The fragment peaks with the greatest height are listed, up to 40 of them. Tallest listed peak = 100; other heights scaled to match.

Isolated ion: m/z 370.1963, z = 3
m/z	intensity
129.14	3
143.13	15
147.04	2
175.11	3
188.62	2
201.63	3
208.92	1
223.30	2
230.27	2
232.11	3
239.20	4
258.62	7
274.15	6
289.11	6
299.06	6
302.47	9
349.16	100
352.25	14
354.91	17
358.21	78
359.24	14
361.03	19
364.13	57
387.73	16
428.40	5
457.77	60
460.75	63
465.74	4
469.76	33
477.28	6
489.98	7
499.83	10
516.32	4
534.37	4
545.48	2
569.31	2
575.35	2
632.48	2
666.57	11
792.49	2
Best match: (cam)-IKEFGTSNR (probable, 90%)
Monoisotopic mass: 1107.5673 Da
Protein's organism: Staphylococcus aureus
Stretches of unproven order: T6-S7
Ions assigned:
175.11: y1
289.11: y2
477.28: y4
239.20: y4 2+
534.37: y5
469.76: y8 2+
299.06: b2
428.40: b3
575.35: b4
516.32: y5-H2O
258.62: y5-H2O 2+
460.75: y8-H2O 2+
143.13: a1
358.21: b6-H2O 2+ or y3-H2O
364.13: prec-H2O 3+

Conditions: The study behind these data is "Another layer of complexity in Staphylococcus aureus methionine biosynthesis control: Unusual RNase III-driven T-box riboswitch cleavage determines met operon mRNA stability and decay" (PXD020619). The sample comes from Staphylococcus aureus subsp. aureus str. Newman. The sample: strain: Newman; material: cells; medium: chemically defined medium without methionine; treatment: methionine addition after methionine deprivation; dose: 10 mM methionine. The peptides come from proteins digested with trypsin. Fragment m/z values are accurate only to about 0.5.